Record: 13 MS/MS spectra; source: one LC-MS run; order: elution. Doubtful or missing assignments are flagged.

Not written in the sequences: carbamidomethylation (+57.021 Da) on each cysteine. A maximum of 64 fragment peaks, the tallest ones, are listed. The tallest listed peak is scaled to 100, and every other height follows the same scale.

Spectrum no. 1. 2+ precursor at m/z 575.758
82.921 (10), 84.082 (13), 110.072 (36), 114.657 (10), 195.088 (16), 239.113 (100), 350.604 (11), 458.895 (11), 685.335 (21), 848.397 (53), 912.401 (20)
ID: THYGM(+15.99)QQNR (prob. 60%) / another sequence or form (prob. 40%)
Marked peaks:
110.072: immonium H
239.113: b2+
685.335: y6-CH4SO+
848.397: y7-CH4SO+
912.401: y7+

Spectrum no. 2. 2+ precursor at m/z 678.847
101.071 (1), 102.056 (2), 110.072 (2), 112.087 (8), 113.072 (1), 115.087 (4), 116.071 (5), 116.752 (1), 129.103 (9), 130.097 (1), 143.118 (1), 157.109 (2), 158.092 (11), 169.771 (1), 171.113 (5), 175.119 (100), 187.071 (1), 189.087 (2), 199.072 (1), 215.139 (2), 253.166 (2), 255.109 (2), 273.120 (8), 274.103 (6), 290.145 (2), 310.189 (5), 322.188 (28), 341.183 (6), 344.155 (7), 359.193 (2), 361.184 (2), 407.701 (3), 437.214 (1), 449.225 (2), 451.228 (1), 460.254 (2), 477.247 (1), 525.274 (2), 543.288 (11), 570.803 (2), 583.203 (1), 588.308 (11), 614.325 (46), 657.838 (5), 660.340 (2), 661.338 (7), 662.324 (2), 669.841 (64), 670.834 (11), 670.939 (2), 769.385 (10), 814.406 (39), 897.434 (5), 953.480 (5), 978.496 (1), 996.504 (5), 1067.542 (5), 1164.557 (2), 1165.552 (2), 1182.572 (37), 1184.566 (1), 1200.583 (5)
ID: ESGLRPEQVADR (prob. 99%)
Molecular formula: C55H93N19O21
Calculated monoisotopic mass: 1355.6793 Da
Matched intensity: 79%
Organism: Myxococcus xanthus
Marked peaks:
101.071: immonium Q
102.056: a1+
112.087: immonium R-NH3
143.118: int. GL-CO
157.109: y1-H2O+
158.092: y1-NH3+
171.113: int. GL
175.119: y1+
187.071: int. AD
189.087: a2+
199.072: b2-H2O+
273.120: y2-NH3+
274.103: b3+
290.145: y2+
344.155: y3-NH3+
361.184: y3+
407.701: y7++
449.225: b8++
460.254: y4+
477.247: y8-NH3++
525.274: b5-H2O+
543.288: b5+
570.803: y10++
588.308: y5+
614.325: y11++
669.841: precursor-H2O++
769.385: b7+
814.406: y7+
897.434: b8+
953.480: y8-NH3+
978.496: b9-H2O+
996.504: b9+
1067.542: b10+
1164.557: b11-H2O+
1165.552: b11-NH3+
1182.572: b11+

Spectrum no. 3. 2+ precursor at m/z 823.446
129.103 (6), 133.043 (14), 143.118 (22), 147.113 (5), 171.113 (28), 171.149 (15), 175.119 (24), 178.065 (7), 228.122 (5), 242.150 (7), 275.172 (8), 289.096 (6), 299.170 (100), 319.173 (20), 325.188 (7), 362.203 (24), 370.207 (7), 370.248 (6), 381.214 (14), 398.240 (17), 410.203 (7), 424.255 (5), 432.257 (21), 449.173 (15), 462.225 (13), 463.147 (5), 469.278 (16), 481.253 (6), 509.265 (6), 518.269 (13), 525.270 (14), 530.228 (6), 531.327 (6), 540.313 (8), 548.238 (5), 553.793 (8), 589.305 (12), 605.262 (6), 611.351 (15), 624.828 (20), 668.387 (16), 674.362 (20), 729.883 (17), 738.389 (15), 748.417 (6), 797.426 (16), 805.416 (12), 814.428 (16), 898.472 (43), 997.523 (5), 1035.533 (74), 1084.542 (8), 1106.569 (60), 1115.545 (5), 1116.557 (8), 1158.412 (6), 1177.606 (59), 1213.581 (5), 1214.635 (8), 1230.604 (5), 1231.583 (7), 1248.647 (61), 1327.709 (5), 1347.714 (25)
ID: GLQVAAAHTEHVLGSR (prob. 99%)
Molecular formula: C70H116N24O22
Calculated monoisotopic mass: 1644.8696 Da
Matched intensity: 78%
Organism: Myxococcus xanthus
Marked peaks:
143.118: a2+
171.113: b2+
175.119: y1+
242.150: int. LQ
299.170: b3+
319.173: y3+
370.207: int. QVAA
370.248: a4+
381.214: b4-NH3+
398.240: b4+
432.257: y4+
469.278: b5+
509.265: y9-H2O++
518.269: y9++
531.327: y5+
540.313: b6+
553.793: y10++
589.305: y11++
611.351: b7+
624.828: y12++
668.387: y6+
674.362: y13++
729.883: y14-NH3++
738.389: y14++
748.417: b8+
797.426: y7+
814.428: precursor-H2O++
898.472: y8+
1035.533: y9+
1106.569: y10+
1115.545: b11+
1177.606: y11+
1214.635: b12+
1248.647: y12+
1327.709: b13+
1347.714: y13+

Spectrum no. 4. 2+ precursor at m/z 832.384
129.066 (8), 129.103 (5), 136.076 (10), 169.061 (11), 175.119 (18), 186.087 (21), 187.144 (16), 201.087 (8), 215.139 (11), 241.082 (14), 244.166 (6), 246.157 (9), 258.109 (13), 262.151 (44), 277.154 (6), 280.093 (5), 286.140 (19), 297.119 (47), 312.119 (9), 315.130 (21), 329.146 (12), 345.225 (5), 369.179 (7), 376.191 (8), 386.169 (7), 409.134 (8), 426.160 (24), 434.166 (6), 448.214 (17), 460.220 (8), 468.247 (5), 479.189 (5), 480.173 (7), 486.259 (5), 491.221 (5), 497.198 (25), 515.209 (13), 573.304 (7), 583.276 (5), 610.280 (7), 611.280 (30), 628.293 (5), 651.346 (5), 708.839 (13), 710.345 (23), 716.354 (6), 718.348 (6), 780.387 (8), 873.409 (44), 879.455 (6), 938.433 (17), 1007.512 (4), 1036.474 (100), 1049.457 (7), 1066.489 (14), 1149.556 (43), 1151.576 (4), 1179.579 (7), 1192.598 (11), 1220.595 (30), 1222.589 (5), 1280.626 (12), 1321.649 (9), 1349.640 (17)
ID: EGQEAIYYVYGESR (prob. 99%)
Molecular formula: C74H106N18O26
Calculated monoisotopic mass: 1662.7526 Da
Matched intensity: 65%
Organism: Myxococcus xanthus
Marked peaks:
136.076: immonium Y
169.061: b2-H2O+
175.119: y1+
186.087: int. GQ
201.087: int. EA
258.109: int. QE
262.151: y2+
277.154: int. IY
297.119: b3-H2O+
315.130: b3+
329.146: int. QEA
386.169: int. GQEA
426.160: b4-H2O+
448.214: y4+
497.198: b5-H2O+
515.209: b5+
610.280: b6-H2O+
611.280: y5+
628.293: b6+
710.345: y6+
873.409: y7+
1036.474: y8+
1149.556: y9+
1220.595: y10+
1349.640: y11+
Apparently also in the isolation window: TLQEGQQVEFEVTR [z=2] - b2+ 215.139, y5+ 651.346, y6+ 780.387, y7+ 879.455, y8+ 1007.512, y10+ 1192.598

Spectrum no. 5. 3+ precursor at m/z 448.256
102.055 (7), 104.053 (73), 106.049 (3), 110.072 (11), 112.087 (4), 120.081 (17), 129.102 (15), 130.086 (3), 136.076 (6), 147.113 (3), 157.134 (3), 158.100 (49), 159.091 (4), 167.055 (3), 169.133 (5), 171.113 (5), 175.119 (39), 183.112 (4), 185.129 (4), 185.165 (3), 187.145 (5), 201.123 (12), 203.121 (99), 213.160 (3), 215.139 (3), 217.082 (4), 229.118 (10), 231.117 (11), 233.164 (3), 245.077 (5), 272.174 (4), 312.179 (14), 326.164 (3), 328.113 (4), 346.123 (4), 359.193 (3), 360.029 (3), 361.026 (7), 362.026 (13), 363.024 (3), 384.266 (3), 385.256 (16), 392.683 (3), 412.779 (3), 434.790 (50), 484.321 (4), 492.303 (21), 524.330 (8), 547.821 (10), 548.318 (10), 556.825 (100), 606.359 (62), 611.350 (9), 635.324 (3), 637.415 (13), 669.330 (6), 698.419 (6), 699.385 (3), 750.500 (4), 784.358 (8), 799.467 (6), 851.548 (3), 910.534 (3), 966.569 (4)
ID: MVEDTLLRPLR (prob. 99%)
Molecular formula: C58H103N17O17S
Calculated monoisotopic mass: 1341.7439 Da
Matched intensity: 71%
Organism: Myxococcus xanthus
Marked peaks:
102.055: immonium E
104.053: immonium M
112.087: immonium R-NH3
175.119: y1+
187.145: int. TL-CO
201.123: int. VE-CO
203.121: a2+
215.139: int. TL
217.082: int. DT
229.118: int. VE
231.117: b2+
245.077: int. ED
328.113: int. EDT-H2O
346.123: int. EDT
384.266: y6++
385.256: y3+
434.790: y7++
484.321: int. TLLR
492.303: y8++
524.330: y4-NH3+
547.821: y9-H2O++
548.318: y9-H2O++ isotope
556.825: y9++
606.359: y10++
637.415: y5-NH3+
750.500: y6-NH3+
851.548: y7-NH3+
966.569: y8-NH3+

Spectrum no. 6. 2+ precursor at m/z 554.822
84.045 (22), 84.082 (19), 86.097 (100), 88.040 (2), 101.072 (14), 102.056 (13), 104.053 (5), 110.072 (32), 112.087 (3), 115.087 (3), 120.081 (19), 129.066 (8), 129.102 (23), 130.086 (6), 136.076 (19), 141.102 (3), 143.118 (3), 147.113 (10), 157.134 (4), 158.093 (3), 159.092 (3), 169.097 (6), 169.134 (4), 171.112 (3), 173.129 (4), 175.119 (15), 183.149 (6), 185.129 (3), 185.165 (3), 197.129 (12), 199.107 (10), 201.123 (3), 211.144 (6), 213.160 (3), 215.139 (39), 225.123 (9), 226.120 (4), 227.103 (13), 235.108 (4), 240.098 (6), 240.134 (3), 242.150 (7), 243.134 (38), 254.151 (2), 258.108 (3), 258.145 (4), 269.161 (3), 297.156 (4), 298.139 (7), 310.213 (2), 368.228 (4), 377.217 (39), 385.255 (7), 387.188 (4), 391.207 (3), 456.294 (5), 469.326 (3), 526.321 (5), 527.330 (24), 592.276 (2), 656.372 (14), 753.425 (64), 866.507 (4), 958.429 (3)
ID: ELLPEAAPLR (prob. 99%)
Molecular formula: C50H85N13O15
Calculated monoisotopic mass: 1107.6288 Da
Matched intensity: 63%
Organism: Myxococcus xanthus
Marked peaks:
84.045: immonium E-H2O
86.097: immonium L/I
102.056: a1+
112.087: immonium R-NH3
141.102: int. AP-CO
158.093: y1-NH3+
169.097: int. AP
175.119: y1+
183.149: int. LP-CO
199.107: int. PE-CO
211.144: int. LP
215.139: a2+
225.123: b2-H2O+
227.103: int. PE
240.134: int. AAP
243.134: b2+
298.139: int. PEA
368.228: y3-NH3+
377.217: y7++
385.255: y3+
456.294: y4+
527.330: y5+
656.372: y6+
753.425: y7+
866.507: y8+

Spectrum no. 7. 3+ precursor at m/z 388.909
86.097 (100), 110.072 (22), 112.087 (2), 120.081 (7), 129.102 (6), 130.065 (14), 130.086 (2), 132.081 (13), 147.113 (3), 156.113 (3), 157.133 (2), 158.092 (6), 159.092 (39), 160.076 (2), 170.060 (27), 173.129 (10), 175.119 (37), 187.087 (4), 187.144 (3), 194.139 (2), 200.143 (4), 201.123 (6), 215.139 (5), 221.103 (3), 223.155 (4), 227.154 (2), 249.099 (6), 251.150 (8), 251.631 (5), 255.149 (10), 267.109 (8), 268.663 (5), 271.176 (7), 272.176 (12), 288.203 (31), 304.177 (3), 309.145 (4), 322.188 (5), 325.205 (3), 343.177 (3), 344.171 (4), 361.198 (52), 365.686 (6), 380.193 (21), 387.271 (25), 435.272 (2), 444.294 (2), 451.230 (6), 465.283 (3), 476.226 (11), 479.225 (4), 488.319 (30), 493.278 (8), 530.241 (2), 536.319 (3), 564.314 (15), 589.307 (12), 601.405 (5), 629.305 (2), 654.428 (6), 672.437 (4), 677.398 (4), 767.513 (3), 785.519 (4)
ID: LEHLALTVLR (prob. 99%)
Molecular formula: C53H93N15O14
Calculated monoisotopic mass: 1163.7026 Da
Matched intensity: 59%
Marked peaks:
86.097: immonium L/I
110.072: immonium H
112.087: immonium R-NH3
158.092: y1-NH3+
173.129: int. TV-CO
175.119: y1+
194.139: y3++
201.123: int. TV
215.139: a2+
223.155: int. HL-CO
249.099: int. EH-H2O
251.150: int. HL
267.109: int. EH
271.176: y2-NH3+
288.203: y2+
322.188: int. HLA
380.193: b3+
387.271: y3+
435.272: int. HLAL
451.230: int. EHLA
465.283: a4+
488.319: y4+
493.278: b4+
536.319: a5+
564.314: b5+
601.405: y5+
654.428: y6-H2O+
672.437: y6+
677.398: b6+
767.513: y7-H2O+
785.519: y7+

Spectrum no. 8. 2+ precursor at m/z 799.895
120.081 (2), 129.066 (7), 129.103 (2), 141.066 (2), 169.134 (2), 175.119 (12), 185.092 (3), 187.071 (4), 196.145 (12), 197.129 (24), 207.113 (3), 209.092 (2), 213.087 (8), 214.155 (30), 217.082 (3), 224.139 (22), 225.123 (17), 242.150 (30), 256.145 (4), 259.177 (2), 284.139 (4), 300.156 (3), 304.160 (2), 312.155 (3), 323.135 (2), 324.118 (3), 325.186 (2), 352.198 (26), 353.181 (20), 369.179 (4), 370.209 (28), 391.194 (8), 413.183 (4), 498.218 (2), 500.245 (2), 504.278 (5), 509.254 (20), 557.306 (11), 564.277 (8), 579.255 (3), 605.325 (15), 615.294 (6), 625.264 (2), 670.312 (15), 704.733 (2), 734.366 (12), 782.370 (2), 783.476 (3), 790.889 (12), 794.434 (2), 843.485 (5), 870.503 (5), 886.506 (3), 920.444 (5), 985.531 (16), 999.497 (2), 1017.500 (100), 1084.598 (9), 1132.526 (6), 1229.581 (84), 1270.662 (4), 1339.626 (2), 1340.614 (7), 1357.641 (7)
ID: QLQPDPWETLSER (prob. 99%)
Molecular formula: C70H107N19O24
Calculated monoisotopic mass: 1597.7736 Da
Matched intensity: 78%
Organism: Myxococcus xanthus
Marked peaks:
175.119: y1+
185.092: int. PD-CO
213.087: int. PD
214.155: a2+
217.082: int. SE
224.139: b2-H2O+
225.123: b2-NH3+
242.150: b2+
256.145: int. PW-CO
284.139: int. PW
304.160: y2+
352.198: b3-H2O+
353.181: b3-NH3+
370.209: b3+
391.194: y3+
413.183: int. PWE
500.245: y8-H2O++
504.278: y4+
509.254: y8++
564.277: b5-H2O+
605.325: y5+
615.294: y10++
625.264: int. PDPWE
670.312: y11-H2O++
734.366: y6+
790.889: precursor-H2O++
920.444: y7+
999.497: y8-H2O+
1017.500: y8+
1132.526: y9+
1229.581: y10+
1339.626: y11-H2O+
1340.614: y11-NH3+
1357.641: y11+

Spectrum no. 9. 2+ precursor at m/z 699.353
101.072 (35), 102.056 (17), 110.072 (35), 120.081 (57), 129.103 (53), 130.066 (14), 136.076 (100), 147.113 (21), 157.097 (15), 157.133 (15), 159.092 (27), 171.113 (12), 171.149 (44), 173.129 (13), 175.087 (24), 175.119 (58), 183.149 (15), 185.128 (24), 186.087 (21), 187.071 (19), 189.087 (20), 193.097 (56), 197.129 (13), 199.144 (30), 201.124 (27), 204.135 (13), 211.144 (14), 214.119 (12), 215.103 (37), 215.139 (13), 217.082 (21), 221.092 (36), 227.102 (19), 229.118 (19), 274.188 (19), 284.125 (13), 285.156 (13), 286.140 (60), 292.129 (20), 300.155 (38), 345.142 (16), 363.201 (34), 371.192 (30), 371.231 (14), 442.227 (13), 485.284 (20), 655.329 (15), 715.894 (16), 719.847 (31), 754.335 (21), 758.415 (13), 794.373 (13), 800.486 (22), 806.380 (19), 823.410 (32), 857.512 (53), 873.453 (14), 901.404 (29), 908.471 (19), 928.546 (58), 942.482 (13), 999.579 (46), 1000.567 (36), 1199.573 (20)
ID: VVANLFFEDSTR (prob. 90%)
Molecular formula: C63H96N16O20
Calculated monoisotopic mass: 1396.6987 Da
Matched intensity: 18%
Organism: Myxococcus xanthus
Marked peaks:
102.056: immonium E
120.081: immonium F
171.149: a2+
175.119: y1+
199.144: b2+
363.201: y3+
754.335: y6+
901.404: y7+
1199.573: y10+

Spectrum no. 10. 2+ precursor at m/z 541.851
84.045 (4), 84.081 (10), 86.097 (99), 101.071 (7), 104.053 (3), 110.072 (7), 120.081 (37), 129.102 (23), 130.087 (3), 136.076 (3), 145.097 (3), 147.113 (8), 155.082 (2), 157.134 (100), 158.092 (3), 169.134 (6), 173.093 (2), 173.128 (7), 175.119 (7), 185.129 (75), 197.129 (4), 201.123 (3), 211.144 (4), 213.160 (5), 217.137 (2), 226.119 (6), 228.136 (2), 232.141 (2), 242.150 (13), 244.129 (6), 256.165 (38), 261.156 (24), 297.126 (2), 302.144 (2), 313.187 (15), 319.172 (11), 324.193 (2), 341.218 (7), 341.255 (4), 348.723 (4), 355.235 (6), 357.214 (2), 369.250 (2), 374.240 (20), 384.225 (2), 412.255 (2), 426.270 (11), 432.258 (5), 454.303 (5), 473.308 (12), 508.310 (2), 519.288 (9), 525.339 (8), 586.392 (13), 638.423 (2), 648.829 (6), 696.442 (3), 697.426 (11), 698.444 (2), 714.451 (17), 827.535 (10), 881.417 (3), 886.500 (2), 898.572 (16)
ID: ALAIQLVINK (prob. 99%)
Molecular formula: C50H91N13O13
Calculated monoisotopic mass: 1081.6859 Da
Matched intensity: 77%
Organism: Myxococcus xanthus
Marked peaks:
84.045: immonium Q-NH3
84.081: immonium K-NH3
86.097: immonium L/I
101.071: immonium Q
129.102: y1-H2O+
130.087: y1-NH3+
147.113: y1+
157.134: a2+
185.129: b2+
213.160: int. LV
228.136: int. IN
242.150: int. IQ
244.129: y2-NH3+
256.165: b3+
261.156: y2+
313.187: int. AIQ
341.218: int. QLV
341.255: a4+
355.235: int. IQL
357.214: y3-NH3+
369.250: b4+
374.240: y3+
426.270: int. LAIQ
454.303: int. IQLV
473.308: y4+
586.392: y5+
697.426: y6-NH3+
714.451: y6+
827.535: y7+
898.572: y8+

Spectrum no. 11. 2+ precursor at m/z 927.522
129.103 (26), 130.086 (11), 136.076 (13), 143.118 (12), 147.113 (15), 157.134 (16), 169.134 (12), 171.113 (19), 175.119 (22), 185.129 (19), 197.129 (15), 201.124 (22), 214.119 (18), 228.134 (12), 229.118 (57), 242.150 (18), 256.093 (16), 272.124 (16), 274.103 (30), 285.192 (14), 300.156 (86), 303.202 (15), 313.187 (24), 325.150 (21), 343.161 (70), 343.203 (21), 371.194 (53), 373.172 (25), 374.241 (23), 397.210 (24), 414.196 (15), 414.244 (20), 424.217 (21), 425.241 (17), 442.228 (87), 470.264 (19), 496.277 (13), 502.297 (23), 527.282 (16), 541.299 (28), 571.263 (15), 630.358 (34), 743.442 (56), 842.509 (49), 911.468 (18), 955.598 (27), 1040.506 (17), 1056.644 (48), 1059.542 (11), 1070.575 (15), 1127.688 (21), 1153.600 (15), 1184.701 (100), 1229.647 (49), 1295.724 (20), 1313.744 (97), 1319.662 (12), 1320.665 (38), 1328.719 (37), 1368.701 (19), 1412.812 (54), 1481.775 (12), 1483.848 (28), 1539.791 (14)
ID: VEAAAVEGATLVLQQAGVK (prob. 99%)
Molecular formula: C81H140N22O27
Calculated monoisotopic mass: 1853.0258 Da
Matched intensity: 67%
Organism: Myxococcus xanthus
Marked peaks:
129.103: y1-H2O+
130.086: y1-NH3+
143.118: int. AV-CO
147.113: y1+
171.113: int. AV
201.124: a2+
214.119: int. AAA
228.134: int. AGV
229.118: b2+
242.150: int. LQ
272.124: int. EAA
285.192: y3-H2O+
300.156: b3+
303.202: y3+
313.187: int. AAAV
343.161: int. EAAA
371.194: b4+
374.241: y4+
424.217: b5-H2O+
442.228: b5+
502.297: y5+
541.299: b6+
630.358: y6+
743.442: y7+
842.509: y8+
955.598: y9+
1056.644: y10+
1127.688: y11+
1184.701: y12+
1295.724: y13-H2O+
1313.744: y13+
1412.812: y14+
1483.848: y15+

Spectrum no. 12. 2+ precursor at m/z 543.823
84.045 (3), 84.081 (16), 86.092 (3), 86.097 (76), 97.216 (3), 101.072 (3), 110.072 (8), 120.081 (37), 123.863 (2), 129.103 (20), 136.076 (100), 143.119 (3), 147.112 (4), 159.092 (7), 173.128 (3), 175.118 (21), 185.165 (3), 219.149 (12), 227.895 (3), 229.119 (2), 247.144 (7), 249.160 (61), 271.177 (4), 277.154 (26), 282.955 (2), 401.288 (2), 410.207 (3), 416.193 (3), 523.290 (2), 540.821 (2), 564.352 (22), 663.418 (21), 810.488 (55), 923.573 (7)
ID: YLFVYILR (prob. 99%)
Molecular formula: C56H83N11O11
Calculated monoisotopic mass: 1085.6274 Da
Matched intensity: 83%
Organism: Myxococcus xanthus
Marked peaks:
86.097: immonium L/I
120.081: immonium F
136.076: immonium Y
175.118: y1+
219.149: int. FV-CO
247.144: int. FV
249.160: a2+
271.177: y2-NH3+
277.154: b2+
401.288: y3+
410.207: int. FVY
523.290: b4+
564.352: y4+
663.418: y5+
810.488: y6+
923.573: y7+

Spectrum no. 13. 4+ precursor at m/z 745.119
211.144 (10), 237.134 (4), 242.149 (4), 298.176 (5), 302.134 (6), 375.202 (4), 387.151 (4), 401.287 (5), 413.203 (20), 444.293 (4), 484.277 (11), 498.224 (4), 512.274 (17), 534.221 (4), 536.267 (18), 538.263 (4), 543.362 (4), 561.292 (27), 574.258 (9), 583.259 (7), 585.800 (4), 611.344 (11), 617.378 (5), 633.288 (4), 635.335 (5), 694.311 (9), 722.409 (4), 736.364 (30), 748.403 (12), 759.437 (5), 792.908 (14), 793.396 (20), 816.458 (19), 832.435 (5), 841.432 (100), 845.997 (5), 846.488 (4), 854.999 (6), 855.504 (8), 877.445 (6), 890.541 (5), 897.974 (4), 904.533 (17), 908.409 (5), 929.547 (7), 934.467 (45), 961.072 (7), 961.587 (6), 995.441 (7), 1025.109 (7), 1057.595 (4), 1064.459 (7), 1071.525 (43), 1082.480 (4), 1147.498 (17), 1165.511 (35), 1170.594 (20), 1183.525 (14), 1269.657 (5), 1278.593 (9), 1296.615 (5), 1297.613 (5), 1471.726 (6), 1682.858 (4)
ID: AAEDAVHVDSSTIPLSDVVHGMESEILR (prob. 98%)
Molecular formula: C126H205N35O46S
Calculated monoisotopic mass: 2976.4499 Da
Matched intensity: 71%
Organism: Myxococcus xanthus
Marked peaks:
211.144: int. IP
237.134: int. VH
298.176: int. PLS
302.134: int. VDS
387.151: b4+
401.287: y3+
413.203: int. PLSD
498.224: b10++
512.274: int. PLSDV
536.267: y9++
561.292: y15+++
583.259: b12-H2O++
585.800: y10++
611.344: int. PLSDVV
635.335: y11++
694.311: b7+
736.364: y13++
792.908: y14++
832.435: y15-H2O++
841.432: y15++
877.445: y7+
897.974: y16++
908.409: b9+
934.467: y8+
995.441: b10+
1064.459: b11-H2O+
1071.525: y9+
1082.480: b11+
1165.511: b12-H2O+
1170.594: y10+
1183.525: b12+
1269.657: y11+
1278.593: b13-H2O+
1296.615: b13+
1297.613: b13+ isotope
1471.726: y13+

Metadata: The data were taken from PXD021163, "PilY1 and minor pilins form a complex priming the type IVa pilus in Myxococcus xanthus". In terms of species, the sample is from Myxococcus xanthus DK 1622. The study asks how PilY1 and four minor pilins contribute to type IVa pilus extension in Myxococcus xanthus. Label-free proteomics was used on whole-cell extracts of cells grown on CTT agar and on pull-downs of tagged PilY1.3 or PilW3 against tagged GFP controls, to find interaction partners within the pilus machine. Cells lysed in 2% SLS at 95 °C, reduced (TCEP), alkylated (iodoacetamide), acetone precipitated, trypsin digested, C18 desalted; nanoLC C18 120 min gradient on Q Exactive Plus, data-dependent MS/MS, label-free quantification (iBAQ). Recorded for this sample: strain: DK1622 derivative. For digestion, trypsin was used.